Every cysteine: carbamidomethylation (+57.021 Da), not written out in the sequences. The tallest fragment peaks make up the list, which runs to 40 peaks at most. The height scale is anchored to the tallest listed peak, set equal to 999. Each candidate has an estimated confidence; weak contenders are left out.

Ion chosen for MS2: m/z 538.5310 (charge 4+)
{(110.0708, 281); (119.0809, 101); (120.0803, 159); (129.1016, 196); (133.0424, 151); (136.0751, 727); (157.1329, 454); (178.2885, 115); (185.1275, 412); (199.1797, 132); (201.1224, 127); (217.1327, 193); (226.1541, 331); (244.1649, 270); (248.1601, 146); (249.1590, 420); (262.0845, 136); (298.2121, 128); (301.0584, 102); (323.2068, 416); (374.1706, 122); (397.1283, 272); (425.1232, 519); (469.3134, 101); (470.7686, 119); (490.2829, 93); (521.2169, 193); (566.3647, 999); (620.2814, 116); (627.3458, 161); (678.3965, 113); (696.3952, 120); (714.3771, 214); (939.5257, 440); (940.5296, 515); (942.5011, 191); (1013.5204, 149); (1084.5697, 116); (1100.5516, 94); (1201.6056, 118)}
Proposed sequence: LYDIAHTPGVAADLSHIETK (good)
Chemical formula: C96H151N25O31 | Theoretical neutral mass: 2150.1008 Da | Precursor error: -2.7 ppm | Backbone bonds with an ion: 7 of 19 | Protein match: Malate dehydrogenase, mitochondrial (MDH2, P40926) | Measured neutral mass: 2150.095 Da | Specificity: one end was not made by the enzyme
Annotated peaks: 110.0708 -> imm(H); 129.1016 -> y_1-H2O; 136.0751 -> imm(Y); 248.1601 -> y_2; 249.1590 -> a_2; 374.1706 -> b_3-H2O; 490.2829 -> y_4; 627.3458 -> y_5; 714.3771 -> y_6; 942.5011 -> y_8; 1013.5204 -> y_9; 1084.5697 -> y_10

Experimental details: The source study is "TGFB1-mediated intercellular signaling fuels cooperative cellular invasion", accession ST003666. Sample species: Homo sapiens. Experimental condition: material: conditioned medium; strain: follower subpopulation. The protease here was trypsin. Instrument and fragmentation method: Thermo Orbitrap Fusion Lumos Tribrid, HCD.